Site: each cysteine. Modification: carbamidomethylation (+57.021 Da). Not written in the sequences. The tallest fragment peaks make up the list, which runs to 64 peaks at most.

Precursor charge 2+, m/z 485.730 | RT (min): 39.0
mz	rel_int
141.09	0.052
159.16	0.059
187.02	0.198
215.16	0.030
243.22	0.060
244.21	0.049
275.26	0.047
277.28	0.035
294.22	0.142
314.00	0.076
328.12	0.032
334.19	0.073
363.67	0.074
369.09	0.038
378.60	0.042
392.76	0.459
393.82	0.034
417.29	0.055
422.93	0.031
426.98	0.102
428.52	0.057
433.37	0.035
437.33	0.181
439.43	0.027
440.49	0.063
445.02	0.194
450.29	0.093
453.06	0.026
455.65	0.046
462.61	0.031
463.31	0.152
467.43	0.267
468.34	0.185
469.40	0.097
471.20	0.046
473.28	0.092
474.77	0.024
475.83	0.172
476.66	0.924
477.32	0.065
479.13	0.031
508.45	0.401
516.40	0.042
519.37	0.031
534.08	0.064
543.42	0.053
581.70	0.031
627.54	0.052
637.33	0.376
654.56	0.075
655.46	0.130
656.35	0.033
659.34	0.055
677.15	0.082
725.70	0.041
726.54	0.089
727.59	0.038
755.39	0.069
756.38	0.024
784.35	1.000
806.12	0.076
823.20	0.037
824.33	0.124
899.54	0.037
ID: ADFEAE(+14.02)FK
Posterior probability: 0.90
Close rivals: n/a
Chemical formula: C45H63N9O15; Calculated monoisotopic mass: 969.4444 Da; Matched intensity: 62%; Bond coverage: 7 of 7
What each peak is: a2 159.16; b2 187.02; y2 294.22; b3 334.19; y6(2+) 392.76; y3 437.33; b4-18 445.02; y7(2+) 450.29; b4 463.31; precursor-18(2+) 476.66; y4 508.45; b5 534.08; y5 637.33; b6-18 659.34; b6 677.15; y6 784.35; b7 824.33; y7 899.54

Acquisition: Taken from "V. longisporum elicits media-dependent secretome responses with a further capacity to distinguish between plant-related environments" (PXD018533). Source organism: Verticillium longisporum. enzyme=trypsin. Acquisition details: instrument LTQ Orbitrap Velos, fragmentation CID. Fragments were measured at unit resolution, so match them within 0.5 m/z.